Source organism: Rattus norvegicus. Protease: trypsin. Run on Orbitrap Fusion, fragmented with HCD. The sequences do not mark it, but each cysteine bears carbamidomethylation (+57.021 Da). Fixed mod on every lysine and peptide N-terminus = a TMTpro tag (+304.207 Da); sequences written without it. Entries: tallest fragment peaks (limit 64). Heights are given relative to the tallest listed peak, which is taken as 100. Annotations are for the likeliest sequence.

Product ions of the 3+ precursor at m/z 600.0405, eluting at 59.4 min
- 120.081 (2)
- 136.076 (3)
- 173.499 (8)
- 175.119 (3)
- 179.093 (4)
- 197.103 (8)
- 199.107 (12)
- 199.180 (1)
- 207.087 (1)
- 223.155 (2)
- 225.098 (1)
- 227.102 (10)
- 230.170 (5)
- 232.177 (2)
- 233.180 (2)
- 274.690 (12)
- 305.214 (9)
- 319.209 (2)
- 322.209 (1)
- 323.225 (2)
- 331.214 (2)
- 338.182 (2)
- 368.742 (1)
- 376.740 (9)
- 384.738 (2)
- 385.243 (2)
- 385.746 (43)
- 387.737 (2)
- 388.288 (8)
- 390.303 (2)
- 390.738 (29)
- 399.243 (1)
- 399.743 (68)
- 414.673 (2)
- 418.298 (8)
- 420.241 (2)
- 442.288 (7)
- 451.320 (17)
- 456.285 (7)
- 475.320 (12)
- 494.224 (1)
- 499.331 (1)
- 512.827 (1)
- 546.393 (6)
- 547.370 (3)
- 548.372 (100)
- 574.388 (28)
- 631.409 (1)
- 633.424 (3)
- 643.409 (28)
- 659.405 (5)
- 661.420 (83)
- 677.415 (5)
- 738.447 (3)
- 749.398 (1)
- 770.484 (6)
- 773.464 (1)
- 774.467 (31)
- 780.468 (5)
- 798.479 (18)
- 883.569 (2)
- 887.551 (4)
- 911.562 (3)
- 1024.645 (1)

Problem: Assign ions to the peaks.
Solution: 548.372 is y2+, 661.420 is b4+, 399.743 is b5++, 774.467 is y4+, 390.738 is b5-H2O++, 574.388 is b3+, 643.409 is b4-H2O+, 798.479 is b5+, 451.320 is y1+, 475.320 is b2+, 199.107 is internal-PE-CO, 274.690 is y2++, 227.102 is internal-PE, 305.214 is tag ion, 418.298 is b1+, 197.103 is internal-SH-CO, 456.285 is b6++, 770.484 is a5+, 546.393 is a3+, 780.468 is b5-H2O+, 677.415 is y3+, 659.405 is y3-H2O+, 887.551 is y5+, 633.424 is a4+, 911.562 is b6+, 387.737 is y4++, 390.303 is a1+, 883.569 is a6+, 338.182 is internal-SHI, 207.087 is internal-SH-H2O, 512.827 is b7++, 225.098 is internal-SH, 1024.645 is b7+

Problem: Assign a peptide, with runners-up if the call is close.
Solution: {"LGVSHIIPEPK": "confident"}

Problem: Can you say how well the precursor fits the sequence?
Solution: A theoretical m/z of 600.0409 puts the error at -0.7 ppm.

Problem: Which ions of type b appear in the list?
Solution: b1, b2, b3, b4, b5, b6 and b7.